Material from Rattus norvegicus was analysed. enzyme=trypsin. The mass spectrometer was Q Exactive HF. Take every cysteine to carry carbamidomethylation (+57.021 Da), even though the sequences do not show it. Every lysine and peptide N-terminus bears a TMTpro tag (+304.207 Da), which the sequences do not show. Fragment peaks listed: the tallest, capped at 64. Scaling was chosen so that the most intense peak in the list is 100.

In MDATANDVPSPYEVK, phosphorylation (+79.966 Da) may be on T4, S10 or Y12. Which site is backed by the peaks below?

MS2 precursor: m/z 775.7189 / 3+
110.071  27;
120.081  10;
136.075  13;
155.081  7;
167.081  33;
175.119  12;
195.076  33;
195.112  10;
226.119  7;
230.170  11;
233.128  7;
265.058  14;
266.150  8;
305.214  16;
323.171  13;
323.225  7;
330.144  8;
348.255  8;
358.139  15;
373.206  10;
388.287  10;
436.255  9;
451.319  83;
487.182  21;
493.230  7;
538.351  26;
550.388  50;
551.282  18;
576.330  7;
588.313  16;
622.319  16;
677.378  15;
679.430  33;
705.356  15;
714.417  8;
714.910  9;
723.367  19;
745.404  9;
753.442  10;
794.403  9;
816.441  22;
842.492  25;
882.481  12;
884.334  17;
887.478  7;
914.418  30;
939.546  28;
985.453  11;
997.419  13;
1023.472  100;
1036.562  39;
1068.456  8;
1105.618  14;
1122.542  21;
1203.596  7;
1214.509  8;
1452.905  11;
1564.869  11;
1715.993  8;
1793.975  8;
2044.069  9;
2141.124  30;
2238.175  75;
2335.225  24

On the basis of y4 at 842.492 and y5 at 939.546, the site that fits is S10, not Y12. The site that agrees with b4 at 723.367, b7 at 1023.472 and b8 at 1122.542 is S10 and not T4. The site turns out to be S10: MDATANDVPS(+79.97)PYEVK.

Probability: 0.99
Annotated peaks: 136.075 [imm(Y)], 305.214 [tag ion], 436.255 [b1], 451.319 [y1], 550.388 [y2], 551.282 [b2], 622.319 [b3], 679.430 [y3], 705.356 [b4-H2O], 723.367 [b4], 794.403 [b5], 842.492 [y4], 939.546 [y5], 1023.472 [b7], 1105.618 [y7-H3PO4], 1122.542 [b8], 1203.596 [y7]